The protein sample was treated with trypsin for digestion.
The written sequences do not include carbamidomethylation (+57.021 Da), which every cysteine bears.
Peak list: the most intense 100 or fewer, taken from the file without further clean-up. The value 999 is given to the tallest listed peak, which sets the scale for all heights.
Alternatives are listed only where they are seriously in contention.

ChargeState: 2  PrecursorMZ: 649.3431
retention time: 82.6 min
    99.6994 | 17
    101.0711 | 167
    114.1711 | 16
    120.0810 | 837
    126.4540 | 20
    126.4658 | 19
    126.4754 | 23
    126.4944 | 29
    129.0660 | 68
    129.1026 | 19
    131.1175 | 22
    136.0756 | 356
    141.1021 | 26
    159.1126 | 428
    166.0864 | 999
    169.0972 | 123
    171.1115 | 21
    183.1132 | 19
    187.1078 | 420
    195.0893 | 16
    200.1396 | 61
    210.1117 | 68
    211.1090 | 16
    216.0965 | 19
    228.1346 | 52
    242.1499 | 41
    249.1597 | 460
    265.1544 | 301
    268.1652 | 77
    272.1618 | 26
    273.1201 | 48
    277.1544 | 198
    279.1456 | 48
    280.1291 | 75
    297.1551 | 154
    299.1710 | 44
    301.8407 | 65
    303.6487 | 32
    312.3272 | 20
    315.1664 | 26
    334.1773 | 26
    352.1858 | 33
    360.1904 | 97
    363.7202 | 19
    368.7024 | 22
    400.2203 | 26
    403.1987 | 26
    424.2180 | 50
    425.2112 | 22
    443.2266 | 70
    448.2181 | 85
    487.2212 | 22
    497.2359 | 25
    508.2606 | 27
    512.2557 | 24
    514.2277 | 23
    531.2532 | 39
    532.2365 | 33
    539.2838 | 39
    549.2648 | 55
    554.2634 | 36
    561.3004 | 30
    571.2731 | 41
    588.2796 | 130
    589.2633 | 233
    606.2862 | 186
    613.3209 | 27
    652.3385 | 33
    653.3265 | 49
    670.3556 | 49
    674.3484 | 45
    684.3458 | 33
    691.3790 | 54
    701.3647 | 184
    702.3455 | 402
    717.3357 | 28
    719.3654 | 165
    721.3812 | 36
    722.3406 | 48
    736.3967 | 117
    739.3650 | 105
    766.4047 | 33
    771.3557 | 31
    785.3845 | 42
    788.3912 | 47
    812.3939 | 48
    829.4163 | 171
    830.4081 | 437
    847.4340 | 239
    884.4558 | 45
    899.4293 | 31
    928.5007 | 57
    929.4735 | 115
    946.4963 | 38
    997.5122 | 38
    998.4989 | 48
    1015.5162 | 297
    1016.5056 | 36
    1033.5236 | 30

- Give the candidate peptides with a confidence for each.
  YLGNTGLQVSVF
Posterior probability: 99%

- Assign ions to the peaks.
  101.0711 immonium Q
120.0810 immonium F
136.0756 immonium Y
159.1126 int VS-CO
166.0864 y(1)
169.0972 int VS-H2O
171.1115 int LG
187.1078 int VS
200.1396 int QV-CO
216.0965 int NT
228.1346 int QV
242.1499 int LQ
249.1597 a(2)
265.1544 y(2)
272.1618 int TGL
273.1201 int GNT
277.1544 b(2)
297.1551 int QVS-H2O
299.1710 int GLQ
315.1664 int QVS
334.1773 b(3)
352.1858 y(3)
400.2203 int TGLQ
448.2181 b(4)
531.2532 b(5)-H2O
532.2365 b(5)-NH3
549.2648 b(5)
561.3004 y(5)-H2O
588.2796 b(6)-H2O
589.2633 b(6)-NH3
606.2862 b(6)
691.3790 a(7)
701.3647 b(7)-H2O
702.3455 b(7)-NH3
719.3654 b(7)
829.4163 b(8)-H2O
830.4081 b(8)-NH3
847.4340 b(8)
929.4735 b(9)-NH3
946.4963 b(9)
1015.5162 b(10)-H2O
1016.5056 b(10)-NH3
1033.5236 b(10)

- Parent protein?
  NADP-dependent oxidoreductase domain-containing protein (SMACR_00541, A0A8S8ZX50), residues 70 to 81.

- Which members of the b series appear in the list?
  b2, b3, b4, b5, b6, b7, b8, b9 and b10.